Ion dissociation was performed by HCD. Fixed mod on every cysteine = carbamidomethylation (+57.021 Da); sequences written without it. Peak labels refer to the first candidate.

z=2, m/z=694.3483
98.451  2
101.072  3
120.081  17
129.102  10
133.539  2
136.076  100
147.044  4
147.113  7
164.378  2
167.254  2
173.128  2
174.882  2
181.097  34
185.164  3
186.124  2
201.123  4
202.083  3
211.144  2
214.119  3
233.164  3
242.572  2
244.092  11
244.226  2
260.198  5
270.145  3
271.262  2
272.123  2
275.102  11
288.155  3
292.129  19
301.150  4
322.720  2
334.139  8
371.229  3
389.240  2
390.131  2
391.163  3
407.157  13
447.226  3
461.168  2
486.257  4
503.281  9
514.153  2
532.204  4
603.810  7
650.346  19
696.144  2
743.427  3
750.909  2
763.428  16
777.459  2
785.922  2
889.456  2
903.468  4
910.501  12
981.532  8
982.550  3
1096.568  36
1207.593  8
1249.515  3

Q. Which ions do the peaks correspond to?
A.
Q immonium	101.07
F immonium	120.08
y1-H2O	129.10
Y immonium	136.08
y1	147.11
int. QD	244.09
y2	260.20
b2-NH3	275.10
b2	292.13
int. DAF	334.14
y3-H2O	371.23
y3	389.24
b3-NH3	390.13
int. FNE	391.16
b3	407.16
int. DAFL	447.23
b4-NH3	461.17
y4-NH3	486.26
y4	503.28
y10-H2O^2+	603.81
y5	650.35
y6	763.43
y7	910.50
y8	981.53
y9	1096.57
y10-NH3	1207.59

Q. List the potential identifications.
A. YQDAFLFNELK, 0.99

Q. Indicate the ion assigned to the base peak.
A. The ion Y immonium accounts for m/z 136.076: the immonium ion of tyrosine.